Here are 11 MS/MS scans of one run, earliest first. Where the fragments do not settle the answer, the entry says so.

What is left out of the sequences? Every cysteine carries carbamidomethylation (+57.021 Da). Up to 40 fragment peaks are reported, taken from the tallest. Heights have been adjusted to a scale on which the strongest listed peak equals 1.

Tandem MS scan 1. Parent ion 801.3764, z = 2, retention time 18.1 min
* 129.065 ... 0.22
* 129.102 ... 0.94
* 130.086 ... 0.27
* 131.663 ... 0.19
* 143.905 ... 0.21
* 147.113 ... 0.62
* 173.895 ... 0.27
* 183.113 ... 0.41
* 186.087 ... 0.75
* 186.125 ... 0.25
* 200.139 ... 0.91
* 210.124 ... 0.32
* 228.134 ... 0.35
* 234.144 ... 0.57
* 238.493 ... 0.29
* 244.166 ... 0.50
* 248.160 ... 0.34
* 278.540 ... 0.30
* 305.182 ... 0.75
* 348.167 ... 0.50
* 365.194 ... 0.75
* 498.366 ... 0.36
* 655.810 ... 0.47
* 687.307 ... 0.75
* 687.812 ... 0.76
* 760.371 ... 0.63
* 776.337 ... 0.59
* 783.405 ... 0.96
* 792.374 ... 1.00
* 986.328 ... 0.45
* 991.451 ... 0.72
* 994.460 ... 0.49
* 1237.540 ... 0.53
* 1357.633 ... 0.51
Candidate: QVHNQDAIDQM[Oxidation]ASK as its M+1 isotope
Conf.: highly likely, 90%
PTMs: oxidation on M11 | Chemical formula: C64H105N21O25S | Backbone bonds with an ion: 6 of 13 | Source protein: Phosphoglucomutase (ANACAC_02851, B0MH89) | Residues: 216-229 | Order taken from the database: Q1-V2, N4-Q5, D6-M11
Assignments: y1-H2O 129.102 | a2 200.139 | y12²⁺ M+1 687.812 | y3 305.182 | y12²⁺ 687.307 | b3 365.194 | y1 147.113 | b7-NH3 776.337 | y2 234.144 | b3-NH3 348.167 | y9 994.460 | b2 228.134 | b2-H2O 210.124 | y1-NH3 130.086

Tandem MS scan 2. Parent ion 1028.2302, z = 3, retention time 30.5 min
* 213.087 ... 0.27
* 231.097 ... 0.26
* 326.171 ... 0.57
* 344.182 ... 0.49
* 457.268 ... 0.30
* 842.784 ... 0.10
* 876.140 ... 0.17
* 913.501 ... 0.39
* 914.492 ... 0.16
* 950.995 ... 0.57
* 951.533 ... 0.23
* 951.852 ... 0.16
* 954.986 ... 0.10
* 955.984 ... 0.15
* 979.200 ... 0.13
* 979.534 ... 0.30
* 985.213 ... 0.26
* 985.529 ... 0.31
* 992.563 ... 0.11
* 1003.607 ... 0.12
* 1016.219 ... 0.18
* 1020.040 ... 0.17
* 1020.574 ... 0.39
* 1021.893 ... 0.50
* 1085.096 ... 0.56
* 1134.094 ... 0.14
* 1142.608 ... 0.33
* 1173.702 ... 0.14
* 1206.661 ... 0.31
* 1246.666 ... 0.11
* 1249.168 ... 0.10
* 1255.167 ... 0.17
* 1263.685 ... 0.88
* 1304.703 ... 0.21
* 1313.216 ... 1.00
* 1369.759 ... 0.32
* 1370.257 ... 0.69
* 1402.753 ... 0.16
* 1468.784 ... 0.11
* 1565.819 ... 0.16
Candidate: ETIIVNKDEGPRPGTTAEGISGLRPAFKK as its M+1 isotope
Conf.: highly likely, 90%
PTMs: none | Chemical formula: C135H225N39O43 | Backbone bonds with an ion: 11 of 28 | Source protein: Acetyl-CoA acetyltransferase (ANACAC_00256, B0M9N4) | Residues: 210-238 | Order taken from the database: E1-T2, G10-E18, G19-I20, S21-R24, P25-K29
Assignments: y25²⁺ 1313.216 | y24²⁺ 1263.685 | y26²⁺ M+1 1370.257 | b3-H2O 326.171 | y21²⁺ 1085.096 | p-H2O³⁺ 1021.893 | b3 344.182 | b8 913.501 | y20²⁺ 1020.574 | y22²⁺ 1142.608 | y26²⁺ 1369.759 | y23²⁺ 1206.661 | b4 457.268 | b2-H2O 213.087 | b2 231.097 | y25-NH3²⁺ 1304.703 | y24-NH3²⁺ 1255.167 | y11 1173.702 | y22-NH3²⁺ 1134.094 | y9 1003.607 | b24²⁺ 1246.666 | b18²⁺ 954.986

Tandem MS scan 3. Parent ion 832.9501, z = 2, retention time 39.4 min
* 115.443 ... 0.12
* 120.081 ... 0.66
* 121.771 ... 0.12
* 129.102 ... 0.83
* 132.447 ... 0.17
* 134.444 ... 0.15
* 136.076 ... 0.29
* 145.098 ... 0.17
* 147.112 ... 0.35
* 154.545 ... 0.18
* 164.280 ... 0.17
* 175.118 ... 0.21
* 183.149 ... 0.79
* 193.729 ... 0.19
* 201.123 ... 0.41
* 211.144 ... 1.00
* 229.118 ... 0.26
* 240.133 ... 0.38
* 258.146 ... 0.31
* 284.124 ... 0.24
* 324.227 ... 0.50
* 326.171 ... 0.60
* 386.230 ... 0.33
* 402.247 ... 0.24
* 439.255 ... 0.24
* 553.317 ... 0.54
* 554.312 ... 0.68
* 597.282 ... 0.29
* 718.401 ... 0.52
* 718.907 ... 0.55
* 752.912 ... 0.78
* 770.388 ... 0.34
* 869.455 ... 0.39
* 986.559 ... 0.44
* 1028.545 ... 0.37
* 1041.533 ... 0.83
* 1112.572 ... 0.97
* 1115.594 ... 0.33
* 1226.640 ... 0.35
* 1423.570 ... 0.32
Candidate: DIPILATAVTDHQAAK as its M+1 isotope
Conf.: highly likely, 90%
PTMs: none | Chemical formula: C73H122N20O24 | Backbone bonds with an ion: 9 of 15 | Source protein: ABC transporter substrate binding protein (ANACAC_00296, B0M9S3) | Residues: 113-128 | Order taken from the database: D1-I2, T7-A8, T10-D11, H12-A15
Assignments: y11 1112.572 | y10 1041.533 | y1-H2O 129.102 | y5 554.312 | b3 326.171 | y14²⁺ M+1 718.907 | y14²⁺ 718.401 | int. IPI 324.227 | a2 201.123 | y8 869.455 | y1 147.112 | y7 770.388 | b2 229.118 | b4 439.255

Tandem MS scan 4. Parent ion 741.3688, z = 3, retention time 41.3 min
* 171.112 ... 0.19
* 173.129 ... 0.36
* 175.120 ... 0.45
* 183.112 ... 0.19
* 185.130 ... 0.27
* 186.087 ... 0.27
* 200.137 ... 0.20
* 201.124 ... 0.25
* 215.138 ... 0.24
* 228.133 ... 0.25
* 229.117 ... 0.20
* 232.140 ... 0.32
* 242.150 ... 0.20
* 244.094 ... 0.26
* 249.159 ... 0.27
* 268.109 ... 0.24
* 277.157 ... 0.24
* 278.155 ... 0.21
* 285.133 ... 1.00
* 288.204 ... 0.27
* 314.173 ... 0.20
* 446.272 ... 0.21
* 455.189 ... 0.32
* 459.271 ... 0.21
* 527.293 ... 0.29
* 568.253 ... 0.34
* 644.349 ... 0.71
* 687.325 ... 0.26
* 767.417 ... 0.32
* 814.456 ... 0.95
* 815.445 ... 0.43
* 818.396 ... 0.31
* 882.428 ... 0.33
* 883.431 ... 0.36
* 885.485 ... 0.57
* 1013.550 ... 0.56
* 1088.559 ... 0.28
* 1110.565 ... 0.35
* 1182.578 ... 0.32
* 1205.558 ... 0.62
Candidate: FHTVAAAAFVGEHSFSDTLGR as its M+2 isotope
Conf.: highly likely, 90%
PTMs: none | Chemical formula: C100H146N28O30 | Backbone bonds with an ion: 6 of 20 | Source protein: 4Fe-4S binding domain protein (ANACAC_02174, B0MFS4) | Residues: 116-136 | Order taken from the database: F1-H2, T3-V10, G11-H13, S14-D17, T18-L19
Assignments: b2 285.133 | y11 1205.558 | y1 175.120 | y8 M+1 883.431 | y8 882.428 | y2 232.140 | y4 446.272 | int. VAA 242.150

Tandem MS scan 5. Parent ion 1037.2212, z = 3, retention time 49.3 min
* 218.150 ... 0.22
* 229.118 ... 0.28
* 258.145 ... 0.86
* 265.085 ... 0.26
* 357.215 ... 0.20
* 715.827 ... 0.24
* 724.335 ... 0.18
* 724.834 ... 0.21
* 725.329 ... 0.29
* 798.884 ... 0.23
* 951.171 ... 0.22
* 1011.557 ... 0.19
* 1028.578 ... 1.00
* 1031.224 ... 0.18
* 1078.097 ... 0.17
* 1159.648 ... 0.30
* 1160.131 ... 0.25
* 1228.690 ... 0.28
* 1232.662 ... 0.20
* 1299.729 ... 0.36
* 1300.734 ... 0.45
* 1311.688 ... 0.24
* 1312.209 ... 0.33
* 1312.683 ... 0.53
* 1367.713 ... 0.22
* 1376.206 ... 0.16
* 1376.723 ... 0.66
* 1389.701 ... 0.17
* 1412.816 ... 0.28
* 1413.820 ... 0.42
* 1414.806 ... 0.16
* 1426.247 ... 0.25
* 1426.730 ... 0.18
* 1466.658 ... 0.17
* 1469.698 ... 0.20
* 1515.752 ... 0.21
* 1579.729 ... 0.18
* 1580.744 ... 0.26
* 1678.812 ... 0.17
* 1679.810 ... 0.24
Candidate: SAVVEGTFYDKDGVQVIASIPSRDELLAK as its M+2 isotope
Conf.: highly likely, 90%
PTMs: none | Chemical formula: C138H223N35O46 | Backbone bonds with an ion: 10 of 28 | Source protein: Large ribosomal subunit protein uL10 (rplJ, B0MHE3) | Residues: 109-137 | Order taken from the database: S1-V3, G6-T7, F8-Q15, S19-I20, P21-L27, A28-K29
Assignments: y9 1028.578 | b3 258.145 | y12 M+1 1300.734 | y13 M+1 1413.820 | y12 1299.729 | y13 1412.816 | int. VE 229.118 | y11 1228.690 | b15-NH3 M+1 1580.744 | b16-NH3 M+1 1679.810 | y24²⁺ 1311.688 | b15²⁺ 798.884 | y2 218.150 | y25-NH3²⁺ 1367.713 | b4 357.215 | y22²⁺ 1232.662 | y9-NH3 1011.557 | b15-NH3 1579.729 | b16-NH3 1678.812 | y25²⁺ 1376.206

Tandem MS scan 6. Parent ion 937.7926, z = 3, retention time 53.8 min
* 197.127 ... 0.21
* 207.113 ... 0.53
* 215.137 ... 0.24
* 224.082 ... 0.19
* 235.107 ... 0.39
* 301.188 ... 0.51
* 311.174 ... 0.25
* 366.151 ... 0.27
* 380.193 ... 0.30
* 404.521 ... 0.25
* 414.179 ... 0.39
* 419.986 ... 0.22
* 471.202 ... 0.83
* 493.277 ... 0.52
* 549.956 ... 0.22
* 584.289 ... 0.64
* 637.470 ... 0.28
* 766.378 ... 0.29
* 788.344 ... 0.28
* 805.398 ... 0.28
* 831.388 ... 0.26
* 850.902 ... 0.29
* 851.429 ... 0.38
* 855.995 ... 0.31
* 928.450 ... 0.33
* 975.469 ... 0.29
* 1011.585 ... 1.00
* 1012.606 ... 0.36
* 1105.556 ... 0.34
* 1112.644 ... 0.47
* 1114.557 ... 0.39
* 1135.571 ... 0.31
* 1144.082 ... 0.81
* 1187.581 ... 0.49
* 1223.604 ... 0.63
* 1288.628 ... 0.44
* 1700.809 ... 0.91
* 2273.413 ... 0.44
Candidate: SFMASPSTIEREWYVVDATGHTLGR as its M+1 isotope
Conf.: about even, 60%
Assignments: y20²⁺ 1144.082 | a2 207.113 | y21²⁺ 1187.581 | y23²⁺ 1288.628 | b2 235.107 | y20-NH3²⁺ 1135.571 | b3 366.151

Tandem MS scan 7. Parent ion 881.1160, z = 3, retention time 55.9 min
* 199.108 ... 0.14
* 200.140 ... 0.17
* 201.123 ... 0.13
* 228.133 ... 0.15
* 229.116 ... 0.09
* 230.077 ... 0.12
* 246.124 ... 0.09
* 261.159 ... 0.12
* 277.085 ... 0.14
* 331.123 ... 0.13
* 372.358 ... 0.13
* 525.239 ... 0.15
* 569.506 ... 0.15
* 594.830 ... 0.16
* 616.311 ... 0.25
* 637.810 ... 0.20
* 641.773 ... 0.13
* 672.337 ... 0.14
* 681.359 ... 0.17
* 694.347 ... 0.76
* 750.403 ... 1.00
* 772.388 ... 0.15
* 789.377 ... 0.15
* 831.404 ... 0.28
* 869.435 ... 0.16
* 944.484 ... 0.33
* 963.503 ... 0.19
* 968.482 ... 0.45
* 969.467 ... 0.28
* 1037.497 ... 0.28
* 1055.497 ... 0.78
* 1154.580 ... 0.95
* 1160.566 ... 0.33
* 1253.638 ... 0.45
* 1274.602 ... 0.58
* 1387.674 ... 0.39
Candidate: KVDCITNLTDNLVVSSMPTYLEK as its M+1 isotope
Conf.: highly likely, 90%
PTMs: only the fixed ones | Chemical formula: C114H190N28O39S2 | Backbone bonds with an ion: 10 of 22 | Source protein: ABC transporter substrate binding protein (ANACAC_01854, B0ME60) | Residues: 218-240 | Order taken from the database: K1-I5, T6-N7, T9-D10, S16-M17, P18-K23
Assignments: y6 750.403 | y10 1154.580 | y9 1055.497 | b12²⁺ 694.347 | b11 1274.602 | y11 1253.638 | y8 968.482 | b12 1387.674 | b10 1160.566 | b8 944.484 | b7 831.404 | y9-H2O 1037.497 | b5 616.311 | b11²⁺ 637.810 | int. NL-CO 200.140 | int. NL 228.133 | int. PT 199.108 | int. TDN 331.123 | int. DN 230.077

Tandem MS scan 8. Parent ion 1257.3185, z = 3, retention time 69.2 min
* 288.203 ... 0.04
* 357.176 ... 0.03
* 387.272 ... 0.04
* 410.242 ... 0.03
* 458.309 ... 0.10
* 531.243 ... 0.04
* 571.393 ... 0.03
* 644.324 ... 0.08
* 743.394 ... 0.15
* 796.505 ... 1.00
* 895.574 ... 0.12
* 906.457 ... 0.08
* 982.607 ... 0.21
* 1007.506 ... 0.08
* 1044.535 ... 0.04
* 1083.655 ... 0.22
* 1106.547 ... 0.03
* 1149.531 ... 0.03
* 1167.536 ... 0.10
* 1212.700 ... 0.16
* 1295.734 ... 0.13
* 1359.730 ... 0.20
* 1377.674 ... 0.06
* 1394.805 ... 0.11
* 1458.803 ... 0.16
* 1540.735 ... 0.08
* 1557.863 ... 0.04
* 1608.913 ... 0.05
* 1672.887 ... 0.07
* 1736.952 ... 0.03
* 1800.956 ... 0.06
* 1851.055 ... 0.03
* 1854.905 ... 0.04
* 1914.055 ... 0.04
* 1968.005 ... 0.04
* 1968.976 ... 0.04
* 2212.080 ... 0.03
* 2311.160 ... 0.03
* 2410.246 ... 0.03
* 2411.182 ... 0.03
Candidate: TEDGKIVYTCPLYGGTVLQDVVM[Oxidation]ETSVPQIAVLR as its M+2 isotope
Conf.: almost certain, 99%
PTMs: oxidation on M23 | Chemical formula: C166H271N41O54S2 | Backbone bonds with an ion: 23 of 33 | Source protein: Electron transfer flavoprotein FAD-binding domain protein (etfA, B0MCQ6) | Residues: 140-173 | Order taken from the database: T1-K5, P11-L12, G14-V17, P28-Q29, L33-R34
Assignments: y7 796.505 | y10 1083.655 | y9 982.607 | y12 1359.730 | y11 1212.700 | y13 1458.803 | b7 743.394 | y12-CH4SO 1295.734 | y8 895.574 | y13-CH4SO 1394.805 | y4 458.309 | b10 1167.536 | b8 906.457 | b6 644.324 | b9 1007.506 | b13 1540.735 | y15 1672.887 | b12 1377.674 | y16 1800.956 | y14 1557.863 | b5 531.243 | b17 1854.905 | y3 387.272 | y2 288.203 | y17 1914.055 | b10-H2O 1149.531 | int. LQD 357.176 | int. PQIA 410.242 | y16-CH4SO 1736.952 | y5 571.393

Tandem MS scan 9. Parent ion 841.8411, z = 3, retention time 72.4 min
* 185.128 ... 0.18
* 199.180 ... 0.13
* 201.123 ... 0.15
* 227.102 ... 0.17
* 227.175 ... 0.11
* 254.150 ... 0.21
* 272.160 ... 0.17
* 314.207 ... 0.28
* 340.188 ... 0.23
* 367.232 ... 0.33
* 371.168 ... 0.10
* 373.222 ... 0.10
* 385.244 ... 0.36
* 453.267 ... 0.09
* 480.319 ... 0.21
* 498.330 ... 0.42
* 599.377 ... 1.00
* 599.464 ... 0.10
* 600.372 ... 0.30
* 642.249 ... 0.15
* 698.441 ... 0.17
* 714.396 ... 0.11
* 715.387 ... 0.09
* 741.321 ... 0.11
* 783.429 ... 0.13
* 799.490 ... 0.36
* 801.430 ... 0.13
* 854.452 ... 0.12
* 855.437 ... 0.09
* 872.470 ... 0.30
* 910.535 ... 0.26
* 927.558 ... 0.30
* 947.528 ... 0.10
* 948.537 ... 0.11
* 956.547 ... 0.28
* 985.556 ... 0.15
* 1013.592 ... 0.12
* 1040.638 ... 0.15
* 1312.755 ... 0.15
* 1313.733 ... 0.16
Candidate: AISLLIPFKNLNSAIQTVPEIIK as its M+1 isotope
Conf.: almost certain, 98%
PTMs: none | Chemical formula: C118H200N28O32 | Backbone bonds with an ion: 11 of 22 | Source protein: Glycolate oxidase, subunit GlcD (ANACAC_01353, B0MCR1) | Residues: 224-246 | Order taken from the database: A1-I2, P7-L11, N12-A14, P19-K23
Assignments: y5 599.377 | b5 498.330 | b4 385.244 | y7 799.490 | b4-H2O 367.232 | y8 927.558 | int. ISL 314.207 | y17²⁺ 956.547 | y8-NH3 910.535 | int. PEI 340.188 | b3-H2O 254.150 | b5-H2O 480.319 | b2 185.128 | int. PE 227.102 | b3 272.160 | y6 698.441 | int. IS 201.123 | y9 1040.638 | y12 1312.755 | int. LL-CO 199.180 | int. PFKNLN 714.396 | int. LL 227.175 | int. PFK 373.222

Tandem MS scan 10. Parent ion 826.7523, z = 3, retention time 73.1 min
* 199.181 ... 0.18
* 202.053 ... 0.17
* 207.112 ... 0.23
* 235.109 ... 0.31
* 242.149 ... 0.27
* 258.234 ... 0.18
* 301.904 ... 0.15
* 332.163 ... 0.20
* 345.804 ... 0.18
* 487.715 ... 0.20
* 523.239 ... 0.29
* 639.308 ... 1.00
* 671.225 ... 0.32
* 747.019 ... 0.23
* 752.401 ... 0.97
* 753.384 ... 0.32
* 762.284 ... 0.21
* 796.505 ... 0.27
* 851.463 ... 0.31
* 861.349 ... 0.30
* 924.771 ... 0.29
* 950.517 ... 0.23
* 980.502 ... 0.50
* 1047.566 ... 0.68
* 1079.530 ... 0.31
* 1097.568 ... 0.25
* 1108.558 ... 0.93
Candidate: ISPFSFFQTNSLGAEVLYETAR as its M+1 isotope
Conf.: about even, 60%
Assignments: y5 639.308 | y6 752.401 | y10 1108.558 | y8 980.502 | y14-H2O²⁺ 753.384 | y7 851.463 | int. FS 235.109 | int. LGA 242.149 | int. FS-CO 207.112

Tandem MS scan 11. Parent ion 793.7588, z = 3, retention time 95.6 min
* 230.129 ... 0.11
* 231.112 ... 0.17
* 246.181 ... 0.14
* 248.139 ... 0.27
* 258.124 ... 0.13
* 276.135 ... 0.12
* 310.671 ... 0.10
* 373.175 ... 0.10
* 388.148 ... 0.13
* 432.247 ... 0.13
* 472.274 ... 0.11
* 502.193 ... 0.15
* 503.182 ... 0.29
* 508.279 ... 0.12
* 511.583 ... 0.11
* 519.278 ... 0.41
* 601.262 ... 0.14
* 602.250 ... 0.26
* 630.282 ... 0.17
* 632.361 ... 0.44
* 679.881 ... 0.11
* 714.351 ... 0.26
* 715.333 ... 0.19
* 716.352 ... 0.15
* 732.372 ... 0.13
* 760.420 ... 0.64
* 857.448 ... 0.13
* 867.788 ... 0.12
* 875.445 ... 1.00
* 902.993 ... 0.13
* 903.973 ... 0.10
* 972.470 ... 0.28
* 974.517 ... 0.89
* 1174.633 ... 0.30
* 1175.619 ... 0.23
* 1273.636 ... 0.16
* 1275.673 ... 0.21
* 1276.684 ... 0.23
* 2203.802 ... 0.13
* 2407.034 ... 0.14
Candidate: QFEDVIKEITSIVDGAISGEVK as its M+2 isotope
Conf.: highly likely, 90%
PTMs: none | Chemical formula: C105H173N25O37 | Backbone bonds with an ion: 10 of 21 | Source protein: Probable transaldolase (tal, B0MBN2) | Residues: 38-59 | Order taken from the database: Q1-F2, E3-I9, S11-I12, G15-A16, G19-E20, V21-K22
Assignments: y9 875.445 | y10 974.517 | y8 760.420 | y6 632.361 | y5 519.278 | y12 1174.633 | b4-NH3 503.182 | b8-NH3 972.470 | a2 248.139 | b6-H2O 714.351 | b5-NH3 602.250 | y13 M+1 1276.684 | y13 1275.673 | b6-NH3 715.333 | b11-NH3 1273.636 | b4-H2O 502.193 | b5-H2O 601.262 | y2 246.181 | b2-H2O 258.124 | y4 432.247 | b3-NH3 388.148 | b2 276.135 | int. KEIT 472.274

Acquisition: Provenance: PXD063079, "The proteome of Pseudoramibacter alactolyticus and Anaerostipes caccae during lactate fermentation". The study's record names Anaerostipes caccae and Pseudoramibacter alactolyticus. Mid-exponential cell pellets lysed by bead beating in deoxycholate/B-PER, TCA precipitation, reduction/alkylation, trypsin digestion, C18 tip cleanup; label-free nanoLC-MS/MS on Q Exactive, C18, positive mode, Top10 DDA. Sample details: material: cells; time: mid-exponential phase. Protease used: trypsin. Precursors were fragmented using HCD; instrument: Q Exactive.